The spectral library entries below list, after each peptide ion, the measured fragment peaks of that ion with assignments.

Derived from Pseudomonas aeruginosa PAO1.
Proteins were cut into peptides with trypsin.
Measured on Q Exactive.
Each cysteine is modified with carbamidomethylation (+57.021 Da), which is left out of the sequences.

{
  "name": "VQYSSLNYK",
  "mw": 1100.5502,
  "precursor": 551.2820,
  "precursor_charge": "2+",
  "x": [84.045, 84.081, 86.097, 92.017, 101.071, 117.103, 120.081, 129.102, 130.086, 136.076, 147.113, 157.134, 167.019, 167.056, 175.119, 176.020, 178.053, 185.128, 187.144, 194.081, 200.140, 201.124, 210.025, 211.108, 212.041, 215.139, 221.085, 222.084, 225.043, 226.043, 228.134, 235.109, 239.095, 247.108, 263.103, 295.103, 299.061, 300.063, 310.176, 369.124, 370.124, 402.199, 407.194, 424.221, 444.249, 461.971, 472.279, 492.743, 531.291, 537.296, 542.297, 565.265, 624.336, 638.342, 711.373, 770.411, 774.408, 838.404, 856.415, 857.399, 874.431, 887.497, 985.463, 1002.489],
  "intensity": [5.62, 10.20, 41.80, 5.11, 12.65, 71.19, 25.17, 21.86, 9.23, 47.75, 17.79, 3.87, 45.80, 11.25, 12.19, 3.79, 4.21, 5.49, 16.96, 15.08, 12.25, 3.76, 31.03, 37.96, 3.70, 13.68, 16.60, 9.16, 14.53, 10.39, 87.50, 3.96, 35.08, 6.00, 5.68, 13.71, 11.54, 12.43, 14.15, 5.20, 19.56, 3.79, 10.72, 20.78, 9.37, 29.57, 3.72, 29.54, 4.78, 12.22, 3.74, 5.06, 15.32, 5.30, 42.11, 3.60, 9.72, 5.19, 4.22, 3.58, 100.00, 4.58, 17.98, 4.21],
  "label": ["imm. Q-17", "imm. K-17", "imm. L/I", "", "imm. Q", "", "", "y1-18", "y1-17", "imm. Y", "y1", "", "", "", "", "", "", "", "", "", "a2", "internal-SL", "", "b2-17", "", "", "", "", "", "", "b2", "", "", "", "", "", "", "", "y2", "", "", "internal-SSLN", "y3-17", "y3", "", "", "", "y8-18^2", "", "", "", "b5", "y5", "", "y6", "", "", "", "y7-18", "y7-17", "y7", "", "y8-17", "y8"]
}
Chance of being right: 99%

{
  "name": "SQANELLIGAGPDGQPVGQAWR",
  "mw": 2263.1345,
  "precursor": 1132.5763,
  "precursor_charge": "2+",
  "x": [175.119, 210.025, 212.020, 216.097, 244.093, 311.169, 315.130, 329.181, 357.174, 361.197, 401.178, 428.216, 432.235, 512.210, 513.193, 524.271, 530.220, 541.298, 598.282, 608.271, 609.260, 615.308, 617.314, 625.295, 626.279, 643.300, 644.312, 652.336, 711.370, 721.354, 728.394, 738.382, 739.368, 756.390, 813.433, 834.422, 852.452, 869.471, 884.437, 998.512, 1034.845, 1035.167, 1035.508, 1123.550, 1210.590, 1222.626, 1250.623, 1267.616, 1338.644, 1357.639, 1360.651, 1395.674, 1508.755, 1592.769, 1621.845, 1734.911, 1735.937, 1864.976],
  "intensity": [2.60, 24.65, 3.06, 3.27, 1.79, 1.91, 5.97, 1.83, 5.65, 2.87, 2.55, 5.68, 9.52, 5.98, 3.62, 2.32, 7.78, 6.41, 3.03, 3.44, 2.66, 2.05, 15.08, 8.31, 9.00, 10.40, 2.35, 2.48, 6.83, 3.37, 2.42, 7.41, 14.44, 15.17, 36.21, 2.11, 2.51, 7.69, 2.19, 31.42, 2.67, 6.66, 3.33, 6.03, 19.51, 2.44, 2.10, 48.56, 16.25, 5.91, 2.38, 100.00, 38.84, 2.17, 20.59, 3.46, 6.52, 2.61],
  "label": ["y1", "", "", "b2", "internal-NE", "", "internal-ANE", "", "internal-NEL", "y2", "b4", "internal-ANEL", "y3", "b5-18", "b5-17", "", "b5", "", "", "", "", "a6", "y5", "b6-18", "b6-17", "b6", "", "", "", "", "a7", "b7-18", "b7-17", "b7", "y7", "", "b8-17", "b8", "", "y9", "", "", "", "", "y11", "", "", "y12", "y13", "", "", "y14", "y15", "", "y16", "y17", "", ""]
}
Chance of being right: 99%

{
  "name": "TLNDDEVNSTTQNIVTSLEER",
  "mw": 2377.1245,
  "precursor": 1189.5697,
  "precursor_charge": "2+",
  "x": [175.119, 187.144, 210.025, 215.138, 228.134, 230.077, 245.076, 304.161, 345.103, 360.101, 433.203, 446.146, 459.169, 474.146, 496.209, 524.197, 541.227, 542.218, 543.215, 546.286, 559.233, 573.216, 633.318, 652.254, 653.241, 670.266, 671.253, 688.279, 734.366, 742.333, 752.313, 759.369, 769.336, 770.320, 787.335, 833.436, 901.402, 946.520, 947.509, 970.434, 971.419, 988.421, 1060.560, 1071.455, 1171.596, 1277.748, 1289.662, 1390.717, 1477.751, 1478.104, 1545.694, 1574.769, 1575.753, 1591.786, 1690.848, 1691.848, 1819.870, 1820.906, 1934.963, 1935.911, 2050.975],
  "intensity": [17.48, 19.85, 5.34, 14.95, 3.36, 5.46, 2.82, 19.98, 13.39, 3.04, 30.37, 4.20, 3.16, 15.48, 3.18, 4.02, 5.14, 3.06, 3.99, 14.86, 5.12, 10.70, 43.21, 3.32, 3.89, 14.93, 4.63, 13.85, 89.55, 4.82, 5.11, 4.90, 5.94, 4.67, 5.10, 74.17, 4.16, 18.74, 5.50, 3.65, 3.53, 4.27, 34.18, 3.83, 4.39, 4.67, 42.99, 34.67, 48.44, 4.17, 4.64, 16.16, 11.16, 100.00, 27.05, 31.86, 9.85, 12.82, 4.04, 10.01, 10.13],
  "label": ["y1", "a2", "", "b2", "internal-LN", "internal-ND", "internal-DE", "y2", "internal-NDD", "internal-DDE", "y3", "", "internal-DDEV", "internal-NDDE", "", "", "b5-18", "", "", "y4", "b5", "", "y5", "", "", "b6-18", "b6-17", "b6", "y6", "", "", "", "b7-18", "b7-17", "b7", "y7", "b8", "y8", "", "", "", "b9", "y9", "b10-18", "y10-17", "", "y11", "y12", "y13", "", "b14", "y14-17", "", "y14", "y15", "y15 isotope", "", "", "", "", ""]
}
Chance of being right: 99%

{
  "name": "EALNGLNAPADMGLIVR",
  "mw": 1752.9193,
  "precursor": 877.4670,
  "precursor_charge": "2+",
  "x": [129.102, 172.071, 173.092, 173.128, 175.119, 183.076, 201.086, 228.133, 232.140, 240.134, 269.149, 274.187, 284.123, 285.155, 296.159, 314.170, 318.129, 353.218, 356.193, 387.269, 440.213, 453.208, 460.250, 467.222, 468.210, 470.235, 485.235, 535.287, 553.298, 557.375, 570.324, 581.294, 632.299, 643.339, 667.333, 688.415, 695.341, 721.356, 745.382, 749.345, 765.390, 766.380, 774.378, 783.399, 803.438, 858.462, 874.476, 897.386, 971.532, 972.339, 995.513, 1010.466, 1042.570, 1085.572, 1126.576, 1139.581, 1156.612, 1167.579, 1225.647, 1269.695, 1309.717, 1326.719, 1423.730, 1440.751],
  "intensity": [1.87, 3.76, 4.75, 3.15, 8.28, 1.63, 11.24, 5.26, 1.55, 3.06, 2.98, 5.31, 3.41, 11.66, 4.42, 5.23, 4.04, 6.00, 4.08, 4.30, 1.88, 1.76, 3.53, 16.26, 8.51, 4.25, 4.71, 4.11, 1.83, 5.62, 1.79, 1.52, 4.02, 10.60, 1.57, 24.27, 3.14, 1.89, 5.43, 1.80, 6.92, 5.08, 4.18, 5.19, 5.59, 3.60, 4.81, 1.60, 100.00, 1.70, 5.50, 1.77, 30.81, 3.96, 6.22, 4.33, 57.67, 1.94, 3.63, 7.79, 1.53, 12.66, 1.79, 7.26],
  "label": ["", "internal-NG", "a2", "", "y1", "b2-18", "b2", "internal-LN", "", "internal-APA", "", "y2", "internal-PAD", "internal-LNG", "b3-18", "b3", "", "", "internal-ALNG", "y3", "", "", "", "b5-18", "b5-17", "", "b5", "", "", "y5", "", "b6-17", "", "", "", "y6", "b7-17", "", "", "", "b8-18", "", "", "b8", "y7", "", "y8", "", "y9", "", "", "", "y10", "", "", "y11-17", "y11", "", "", "y12", "", "y13", "y14-17", "y14"]
}
Chance of being right: 99%